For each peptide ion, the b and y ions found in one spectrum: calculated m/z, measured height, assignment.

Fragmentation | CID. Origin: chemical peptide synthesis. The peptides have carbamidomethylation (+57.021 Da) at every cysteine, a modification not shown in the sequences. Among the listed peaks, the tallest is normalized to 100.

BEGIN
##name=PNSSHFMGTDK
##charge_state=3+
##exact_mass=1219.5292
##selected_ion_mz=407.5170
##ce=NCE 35
peak_mz | Intensity | Annotation
----- | ----- | -----
1009.4407 | 1 | y9
959.4040 | 1 | b9
922.4088 | 2 | y8
858.3563 | 1 | b8
835.3767 | 2 | y7
801.3348 | 2 | b7
698.3178 | 33 | y6
670.2944 | 9 | b6
562.2455 | 86 | y10++
551.2494 | 61 | y5
537.7191 | 76 | b10++
523.2260 | 54 | b5
505.2240 | 100 | y9++
480.2056 | 5 | b9++
461.7080 | 7 | y8++
429.6818 | 3 | b8++
420.2089 | 45 | y4
418.1920 | 14 | y7++
401.1711 | 7 | b7++
386.1670 | 6 | b4
363.1874 | 7 | y3
349.6625 | 29 | y6++
335.6508 | 45 | b6++
299.1350 | 3 | b3
276.1283 | 2 | y5++
262.1397 | 36 | y2
262.1166 | 36 | b5++
212.1030 | 17 | b2
210.6081 | 1 | y4++
182.0974 | 1 | y3++
147.1128 | 13 | y1
END

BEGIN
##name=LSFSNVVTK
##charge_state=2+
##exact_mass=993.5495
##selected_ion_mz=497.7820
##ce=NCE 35
peak_mz | Intensity | Annotation
----- | ----- | -----
881.4727 | 21 | y8
848.4512 | 3 | b8
794.4407 | 100 | y7
747.4036 | 4 | b7
648.3351 | 10 | b6
647.3723 | 32 | y6
560.3402 | 10 | y5
549.2667 | 1 | b5
446.2973 | 4 | y4
441.2400 | 3 | y8++
435.2238 | 3 | b4
397.7240 | 37 | y7++
348.1918 | 2 | b3
347.2289 | 10 | y3
324.1898 | 1 | y6++
248.1605 | 9 | y2
201.1234 | 26 | b2
147.1128 | 1 | y1
END

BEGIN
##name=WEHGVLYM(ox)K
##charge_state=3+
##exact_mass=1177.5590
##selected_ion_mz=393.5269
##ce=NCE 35
peak_mz | Intensity | Annotation
----- | ----- | -----
885.4254 | 1 | b7
726.3855 | 5 | y6
722.3621 | 2 | b6
669.3640 | 1 | y5
609.2780 | 10 | b5
570.2956 | 75 | y4
516.7340 | 9 | b8++
510.2096 | 5 | b4
496.7471 | 100 | y8++
457.2115 | 69 | y3
453.1881 | 5 | b3
443.2163 | 1 | b7++
432.2258 | 7 | y7++
363.6964 | 15 | y6++
361.6847 | 15 | b6++
335.1856 | 4 | y5++
316.1292 | 6 | b2
305.1426 | 13 | b5++
294.1482 | 9 | y2
285.6514 | 31 | y4++
255.6084 | 2 | b4++
229.1094 | 8 | y3++
227.0977 | 4 | b3++
147.1128 | 5 | y1
END